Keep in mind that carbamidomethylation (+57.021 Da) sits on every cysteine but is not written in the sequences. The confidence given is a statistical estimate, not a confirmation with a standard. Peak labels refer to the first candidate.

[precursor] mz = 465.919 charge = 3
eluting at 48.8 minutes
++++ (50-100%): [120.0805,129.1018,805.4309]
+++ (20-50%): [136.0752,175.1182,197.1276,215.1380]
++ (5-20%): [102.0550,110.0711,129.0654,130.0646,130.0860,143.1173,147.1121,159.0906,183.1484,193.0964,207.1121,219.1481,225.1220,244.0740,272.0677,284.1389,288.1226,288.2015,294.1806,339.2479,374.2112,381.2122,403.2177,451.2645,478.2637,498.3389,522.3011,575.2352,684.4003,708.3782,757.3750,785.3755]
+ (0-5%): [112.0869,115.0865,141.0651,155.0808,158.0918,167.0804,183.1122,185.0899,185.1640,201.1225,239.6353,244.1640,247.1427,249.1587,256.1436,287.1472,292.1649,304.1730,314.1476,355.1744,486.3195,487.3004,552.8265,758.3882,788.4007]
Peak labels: 102.06 -> a1; 112.09 -> imm(R-NH3); 136.08 -> imm(Y); 158.09 -> y1-NH3; 159.09 -> imm(W); 175.12 -> y1; 215.14 -> a2; 225.12 -> b2-H2O; 288.20 -> y2; 355.17 -> int. PWA; 403.22 -> y6²⁺; 451.26 -> y3; 522.30 -> y4; 708.38 -> y5; 788.40 -> y6-NH3; 805.43 -> y6
Assignment: ELGYKPWAYLR
Conf.: 0.99
Chemical formula: C68H98N16O16 | Calculated monoisotopic mass: 1394.7347 Da | Matched intensity: 34% | Backbone bonds with an ion: 6 of 10 | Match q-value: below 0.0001 | Taxon: Phaeodactylum tricornutum | Order not fixed by the main ion series: E1-K5

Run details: The material is from Phaeodactylum tricornutum. The study follows the in vivo localisation of fluorescently tagged iron starvation induced proteins in the diatom Phaeodactylum tricornutum under different iron sources and iron status. A global proteomic analysis compared iron-deficient cells with iron-deficient cells exposed to the siderophore-analogue gallium-desferrichrome (Ga(III)-DFCH) to identify cellular responses to siderophores. Sample details: material: cells. Proteins were digested with trypsin. The mass spectrometer used for acquisition was Q Exactive Plus.